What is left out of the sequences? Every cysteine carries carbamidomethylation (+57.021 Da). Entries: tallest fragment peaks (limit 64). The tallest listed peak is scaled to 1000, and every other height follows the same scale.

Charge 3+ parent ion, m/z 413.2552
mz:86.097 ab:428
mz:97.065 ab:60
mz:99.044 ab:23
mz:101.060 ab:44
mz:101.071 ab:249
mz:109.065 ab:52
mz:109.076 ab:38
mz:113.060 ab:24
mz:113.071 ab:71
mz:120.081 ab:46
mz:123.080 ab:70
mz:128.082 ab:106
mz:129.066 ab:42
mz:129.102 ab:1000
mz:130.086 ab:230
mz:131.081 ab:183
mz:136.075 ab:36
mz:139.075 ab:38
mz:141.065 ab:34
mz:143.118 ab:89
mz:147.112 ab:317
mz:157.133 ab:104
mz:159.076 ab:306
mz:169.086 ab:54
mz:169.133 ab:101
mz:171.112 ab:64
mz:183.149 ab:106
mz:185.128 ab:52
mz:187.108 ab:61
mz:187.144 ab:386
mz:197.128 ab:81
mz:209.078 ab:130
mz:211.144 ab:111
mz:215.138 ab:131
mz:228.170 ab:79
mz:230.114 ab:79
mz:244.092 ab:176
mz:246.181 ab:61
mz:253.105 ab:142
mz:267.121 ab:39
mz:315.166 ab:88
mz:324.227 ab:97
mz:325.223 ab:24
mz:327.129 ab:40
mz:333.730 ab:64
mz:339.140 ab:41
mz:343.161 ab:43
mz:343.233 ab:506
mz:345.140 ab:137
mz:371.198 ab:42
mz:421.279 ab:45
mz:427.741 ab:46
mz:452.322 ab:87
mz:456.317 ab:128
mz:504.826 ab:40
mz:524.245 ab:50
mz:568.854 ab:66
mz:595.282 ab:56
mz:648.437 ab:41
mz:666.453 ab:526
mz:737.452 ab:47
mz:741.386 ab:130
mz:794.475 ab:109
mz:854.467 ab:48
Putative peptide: TGADVKPLLPVK
Chance of being right: 99%
Modified residues: none; Molecular formula: C57H100N14O16; Monoisotopic mass: 1236.7442 Da; Precursor mass error: -0.3 ppm; Share of listed intensity explained: 59%; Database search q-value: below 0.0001; Neutral mass: 1236.744 Da; Order not fixed by the main ion series: V5-K6, P7-L8
Peak annotations:
- 147.112: y1 +K
- 246.181: y2 +V
- 343.233: y3 +P
- 456.317: y4 +L
- 666.453: y6 +PL
- 333.730: y6++
- 504.826: y9++ +DVK
- 568.854: y11++ +GA
- 159.076: b2 +TG
- 230.114: b3 +A
- 345.140: b4 +D
- 129.102: y1-H2O
- 130.086: y1-NH3
- 228.170: y2-H2O
- 325.223: y3-H2O
- 141.065: b2-H2O
- 327.129: b4-H2O
- 131.081: a2
- 244.092: GAD internal
- 324.227: PLL internal
- 343.161: GADV internal
- 421.279: PLLP internal
- 452.322: KPLL internal
- 86.097: imm(L/I)

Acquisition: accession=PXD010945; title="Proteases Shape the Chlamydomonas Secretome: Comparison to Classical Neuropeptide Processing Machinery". Sample: Chlamydomonas reinhardtii. The sample: material: soluble secretome of mating gametes; extract: SDS-PAGE gel slice, tryptic digest. The digest was prepared with trypsin. MS/MS acquired on Orbitrap Fusion.